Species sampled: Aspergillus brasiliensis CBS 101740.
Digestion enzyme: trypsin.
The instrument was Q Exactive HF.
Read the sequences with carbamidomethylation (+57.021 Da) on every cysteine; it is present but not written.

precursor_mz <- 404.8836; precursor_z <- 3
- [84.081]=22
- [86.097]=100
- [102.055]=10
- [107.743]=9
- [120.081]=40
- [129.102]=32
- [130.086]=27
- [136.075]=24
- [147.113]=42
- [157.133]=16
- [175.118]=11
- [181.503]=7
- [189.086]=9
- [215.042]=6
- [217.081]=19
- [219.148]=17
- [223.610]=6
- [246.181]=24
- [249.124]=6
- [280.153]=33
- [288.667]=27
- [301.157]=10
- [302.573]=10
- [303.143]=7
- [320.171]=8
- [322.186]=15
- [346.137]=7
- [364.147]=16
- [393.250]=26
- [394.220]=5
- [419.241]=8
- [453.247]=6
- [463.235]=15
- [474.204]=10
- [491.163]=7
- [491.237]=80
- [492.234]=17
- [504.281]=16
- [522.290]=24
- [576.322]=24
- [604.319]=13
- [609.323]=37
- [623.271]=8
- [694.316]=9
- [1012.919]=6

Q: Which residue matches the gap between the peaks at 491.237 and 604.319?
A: Measured gap 113.082 versus residue mass 113.084: a match to leucine or isoleucine (L/I).

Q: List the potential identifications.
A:
1. YRGNLSEFVK [very strong]

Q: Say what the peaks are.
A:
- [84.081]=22 imm K-NH3
- [86.097]=100 imm L/I
- [102.055]=10 imm E
- [107.743]=9 ?
- [120.081]=40 imm F
- [129.102]=32 y1-H2O
- [130.086]=27 y1-NH3
- [136.075]=24 imm Y
- [147.113]=42 y1
- [157.133]=16 ?
- [175.118]=11 ?
- [181.503]=7 ?
- [189.086]=9 int SE-CO
- [215.042]=6 ?
- [217.081]=19 int SE
- [219.148]=17 ?
- [223.610]=6 ?
- [246.181]=24 y2
- [249.124]=6 ?
- [280.153]=33 ?
- [288.667]=27 ?
- [301.157]=10 ?
- [302.573]=10 ?
- [303.143]=7 b2-NH3
- [320.171]=8 b2
- [322.186]=15 ?
- [346.137]=7 int SEF-H2O
- [364.147]=16 int SEF
- [393.250]=26 y3
- [394.220]=5 ?
- [419.241]=8 ?
- [453.247]=6 ?
- [463.235]=15 ?
- [474.204]=10 b4-NH3
- [491.163]=7 ?
- [491.237]=80 b4
- [492.234]=17 ?
- [504.281]=16 y4-H2O
- [522.290]=24 y4
- [576.322]=24 a5
- [604.319]=13 b5
- [609.323]=37 y5
- [623.271]=8 ?
- [694.316]=9 ?
- [1012.919]=6 ?

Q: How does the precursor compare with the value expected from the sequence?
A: Calculation gives m/z 404.8839, hence an error of -0.7 ppm.

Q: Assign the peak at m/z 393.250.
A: m/z 393.250 represents y3, namely the last 3 residues (FVK), charge 1+.

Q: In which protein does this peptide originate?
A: ABC transporter domain-containing protein (ASPBRDRAFT_29354, A0A1L9UKX1), residues 644 to 653.

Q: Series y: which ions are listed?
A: y1, y2, y3, y4 and y5.